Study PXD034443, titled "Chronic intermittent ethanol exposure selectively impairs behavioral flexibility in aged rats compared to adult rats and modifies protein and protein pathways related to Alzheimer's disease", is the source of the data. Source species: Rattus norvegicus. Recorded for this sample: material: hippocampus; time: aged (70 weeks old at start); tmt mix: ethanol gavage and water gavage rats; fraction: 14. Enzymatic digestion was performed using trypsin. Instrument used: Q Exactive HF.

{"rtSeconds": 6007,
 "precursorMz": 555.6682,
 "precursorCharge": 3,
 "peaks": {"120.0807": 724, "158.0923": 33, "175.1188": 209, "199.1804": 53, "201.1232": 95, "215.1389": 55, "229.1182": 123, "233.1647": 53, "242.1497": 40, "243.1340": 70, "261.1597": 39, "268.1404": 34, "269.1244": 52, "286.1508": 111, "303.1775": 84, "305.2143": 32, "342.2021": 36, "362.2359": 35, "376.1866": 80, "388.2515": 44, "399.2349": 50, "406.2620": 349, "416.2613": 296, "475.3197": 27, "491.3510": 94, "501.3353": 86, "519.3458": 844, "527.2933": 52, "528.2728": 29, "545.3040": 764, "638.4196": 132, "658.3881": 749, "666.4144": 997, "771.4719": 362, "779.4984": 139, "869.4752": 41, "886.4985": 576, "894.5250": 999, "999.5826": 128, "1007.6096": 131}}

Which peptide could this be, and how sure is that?
1) [+304.2071]-TIFLDLIELQR | 0.99

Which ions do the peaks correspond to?
imm. F (120.08); y1-NH3 (158.09); y1 (175.12); int LD-CO (201.12); int IE-CO (215.14); int LD (229.12); int IF-CO (233.16); int LQ (242.15); int IE (243.13); int IF (261.16); y2-NH3 (286.15); y2 (303.18); tag ion (305.21); int LDL (342.20); int FLD (376.19); y3-NH3 (399.23); b1 (406.26); y3 (416.26); a2 (491.35); b2-H2O (501.34); b2 (519.35); y4-H2O (527.29); y4-NH3 (528.27); y4 (545.30); a3 (638.42); y5 (658.39); b3 (666.41); y6 (771.47); b4 (779.50); y7-NH3 (869.48); y7 (886.50); b5 (894.53); y8 (999.58); b6 (1007.61)

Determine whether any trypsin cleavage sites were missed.
Missed sites: 0.

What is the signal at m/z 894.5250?
The ion b5 accounts for m/z 894.5250: the first 5 residues (TIFLD), charge 1+.

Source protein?
Peroxisomal acyl-coenzyme A oxidase 3 (Acox3, Q63448), residues 372 to 382.